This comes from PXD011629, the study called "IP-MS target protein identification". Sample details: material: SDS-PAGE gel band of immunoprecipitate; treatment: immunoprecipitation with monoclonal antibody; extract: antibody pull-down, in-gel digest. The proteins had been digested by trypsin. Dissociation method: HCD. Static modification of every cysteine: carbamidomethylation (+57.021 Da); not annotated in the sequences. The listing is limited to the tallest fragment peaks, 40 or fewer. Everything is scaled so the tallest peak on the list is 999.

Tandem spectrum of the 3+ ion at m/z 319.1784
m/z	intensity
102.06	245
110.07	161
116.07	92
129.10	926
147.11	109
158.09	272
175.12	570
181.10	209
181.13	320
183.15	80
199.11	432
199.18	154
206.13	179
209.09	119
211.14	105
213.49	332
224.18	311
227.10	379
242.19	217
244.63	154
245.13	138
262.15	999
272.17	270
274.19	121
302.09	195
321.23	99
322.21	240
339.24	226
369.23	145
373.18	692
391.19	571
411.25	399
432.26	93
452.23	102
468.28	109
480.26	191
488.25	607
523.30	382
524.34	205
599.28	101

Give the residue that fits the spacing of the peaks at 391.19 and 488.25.
The peaks are 97.06 apart, matching proline (P) with residue mass 97.05.

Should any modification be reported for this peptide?
The answer is no.

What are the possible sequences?
KLPEPESR, probability 0.99

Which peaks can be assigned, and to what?
175.12 is y1, 262.15 is y2, 391.19 is y3, 488.25 is y4, 244.63 is y4^2+, 242.19 is b2, 339.24 is b3, 468.28 is b4, 158.09 is y1-NH3, 245.13 is y2-NH3, 373.18 is y3-H2O, 599.28 is y5-H2O, 224.18 is b2-H2O, 321.23 is b3-H2O, 322.21 is b3-NH3, 183.15 is int(LP-CO), 199.11 is int(PE-CO), 209.09 is int(PE-H2O), 211.14 is int(LP), 227.10 is int(PE), 102.06 is immonium E

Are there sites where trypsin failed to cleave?
Yes: after K1 (1 in all).

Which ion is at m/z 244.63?
m/z 244.63 is identified as y4^2+, representing the last 4 residues (PESR), charge 2+.